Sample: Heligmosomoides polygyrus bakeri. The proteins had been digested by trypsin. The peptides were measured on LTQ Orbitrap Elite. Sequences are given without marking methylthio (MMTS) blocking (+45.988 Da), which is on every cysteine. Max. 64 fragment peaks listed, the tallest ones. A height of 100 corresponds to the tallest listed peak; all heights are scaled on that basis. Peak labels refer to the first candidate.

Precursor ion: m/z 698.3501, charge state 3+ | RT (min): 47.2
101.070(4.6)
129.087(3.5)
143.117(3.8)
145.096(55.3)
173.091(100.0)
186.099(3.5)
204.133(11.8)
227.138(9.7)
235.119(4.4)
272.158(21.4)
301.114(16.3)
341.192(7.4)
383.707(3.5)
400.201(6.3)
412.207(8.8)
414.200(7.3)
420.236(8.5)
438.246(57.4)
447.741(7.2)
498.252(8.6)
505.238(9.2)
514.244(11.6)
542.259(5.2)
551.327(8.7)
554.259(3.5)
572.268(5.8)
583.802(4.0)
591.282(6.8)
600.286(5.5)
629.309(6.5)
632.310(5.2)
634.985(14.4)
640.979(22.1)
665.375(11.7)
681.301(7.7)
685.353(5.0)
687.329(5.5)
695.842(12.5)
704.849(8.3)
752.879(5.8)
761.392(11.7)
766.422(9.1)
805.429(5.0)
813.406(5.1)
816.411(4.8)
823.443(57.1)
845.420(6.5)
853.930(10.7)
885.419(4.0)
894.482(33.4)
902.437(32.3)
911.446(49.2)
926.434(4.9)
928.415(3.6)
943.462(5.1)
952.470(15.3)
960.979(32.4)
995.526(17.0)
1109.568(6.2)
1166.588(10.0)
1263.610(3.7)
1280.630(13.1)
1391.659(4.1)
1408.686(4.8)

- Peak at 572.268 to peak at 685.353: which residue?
  For a gap of 113.085, the match is leucine or isoleucine (L/I), with residue mass 113.084.

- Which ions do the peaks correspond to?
  204.133 y2 +GK, 341.192 y3 +H, 438.246 y4 +P, 551.327 y5 +L, 665.375 y6 +N, 766.422 y7 +T, 383.707 y7++, 823.443 y8 +G, 894.482 y9 +A, 447.741 y9++, 995.526 y10 +T, 1109.568 y11 +N, 1166.588 y12 +G, 583.802 y12++, 1280.630 y13 +N, 1408.686 y14 +Q, 704.849 y14++, 761.392 y15++ +L, 853.930 y17++ +GQ, 911.446 y18++ +N(+0.98), 960.979 y19++ +V, 173.091 b2 +TA, 272.158 b3 +V, 572.268 b6 +N(+0.98)GQ, 685.353 b7 +L, 813.406 b8 +Q, 420.236 y4-H2O, 805.429 y8-H2O, 1263.610 y13-NH3, 632.310 y13-NH3++, 1391.659 y14-NH3, 695.842 y14-H2O++, 752.879 y15-NH3++, 816.411 y16-H2O++, 845.420 y17-NH3++, 902.437 y18-H2O++, 952.470 y19-NH3++, 554.259 b6-H2O, 145.096 a2, 235.119 internal PH, 301.114 internal N(+0.98)GQ, 414.200 internal N(+0.98)GQL, 101.070 imm(Q)

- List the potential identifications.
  {"TAVN(+0.98)GQLQNGNTAGTNLPHGK": "high, 98%"}